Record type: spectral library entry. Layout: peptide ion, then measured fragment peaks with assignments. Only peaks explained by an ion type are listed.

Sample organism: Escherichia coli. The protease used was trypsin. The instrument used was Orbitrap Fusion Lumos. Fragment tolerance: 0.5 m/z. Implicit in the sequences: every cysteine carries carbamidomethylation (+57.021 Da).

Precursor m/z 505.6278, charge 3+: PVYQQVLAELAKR
[687.33,100][y(6)+]  [800.42,76][y(7)+]  [175.07,66][y(1)+]  [197.11,65][b(2)+]  [169.16,65][a(2)+]  [616.29,60][y(5)+ or b(5)+]
[488.19,50][b(4)+]  [136.01,50][Y immonium]  [487.24,48][y(4)+]  [374.24,34][y(3)+]  [360.14,29][b(3)+]  [899.46,23][b(8)+ or y(8)+]
[801.40,21][y(7)+ isotope]  [286.17,19][y(2)-NH3+]  [470.25,17][y(4)-NH3+ or b(4)-H2O+]  [599.32,15][y(5)-NH3+ or b(5)-NH3+]  [489.21,15][b(4)+ isotope]  [1027.51,15][y(9)+]
[375.10,12][y(3)+ isotope]  [303.20,11][y(2)+]  [308.71,11][y(5)++ or b(5)++]  [244.10,11][y(4)++]  [715.28,10][b(6)+]  [440.24,10][y(11)+++]
Probability: 0.99